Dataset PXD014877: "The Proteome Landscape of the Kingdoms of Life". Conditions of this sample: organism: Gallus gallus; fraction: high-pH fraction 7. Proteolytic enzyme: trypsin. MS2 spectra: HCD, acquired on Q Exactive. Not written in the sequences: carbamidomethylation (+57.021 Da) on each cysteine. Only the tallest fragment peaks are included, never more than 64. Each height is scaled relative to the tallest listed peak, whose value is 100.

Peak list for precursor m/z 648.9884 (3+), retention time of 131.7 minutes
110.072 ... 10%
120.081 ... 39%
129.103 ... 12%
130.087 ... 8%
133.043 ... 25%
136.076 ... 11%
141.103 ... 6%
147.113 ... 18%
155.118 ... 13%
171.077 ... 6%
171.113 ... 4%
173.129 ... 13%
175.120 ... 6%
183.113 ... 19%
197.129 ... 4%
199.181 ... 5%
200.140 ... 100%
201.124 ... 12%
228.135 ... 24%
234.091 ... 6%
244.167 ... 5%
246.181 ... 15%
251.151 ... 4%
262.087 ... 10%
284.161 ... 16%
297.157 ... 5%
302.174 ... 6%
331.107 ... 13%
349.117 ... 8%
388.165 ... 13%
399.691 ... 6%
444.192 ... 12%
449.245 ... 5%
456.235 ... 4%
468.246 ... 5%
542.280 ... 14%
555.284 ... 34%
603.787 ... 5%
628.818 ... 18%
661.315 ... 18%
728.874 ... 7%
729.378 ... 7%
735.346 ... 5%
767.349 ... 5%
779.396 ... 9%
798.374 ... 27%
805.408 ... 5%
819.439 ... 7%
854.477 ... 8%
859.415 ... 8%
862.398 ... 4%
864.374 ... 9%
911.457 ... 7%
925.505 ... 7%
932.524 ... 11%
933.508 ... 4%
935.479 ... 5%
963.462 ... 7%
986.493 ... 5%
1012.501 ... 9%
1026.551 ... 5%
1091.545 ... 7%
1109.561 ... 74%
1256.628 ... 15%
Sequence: NLCTSLFPTIHGNDEVK
Match confidence: 99%
Modified residues: only the fixed ones
Intensity explained: 76%
Cleavages seen: 11 of 16
Measured neutral mass: 1943.943 Da
Stretches of unproven order: N1-L2, S5-L6, G12-E15
Marked peaks: a2 (200.140) | y10 (1109.561) | immonium F (120.081) | y10++ (555.284) | y7 (798.374) | immonium C(cam) (133.043) | b2 (228.135) | int SL-H2O (183.113) | y1 (147.113) | y6 (661.315) | y11++ (628.818) | int TSL-H2O (284.161) | y11 (1256.628) | y2 (246.181) | b3 (388.165) | int SL-CO (173.129) | int CTS-H2O (331.107) | int SL (201.124) | y1-H2O (129.103) | immonium H (110.072) | int CT (262.087) | y9 (1012.501) | y14++ (779.396) | int CTS (349.117) | y1-NH3 (130.087) | y15++ (859.415) | y8 (911.457) | y10-H2O (1091.545) | y13++ isotope (729.378) | y13++ (728.874) | y7++ (399.691) | int CT-CO (234.091) | int TSL (302.174) | int IH (251.151) | y8++ (456.235)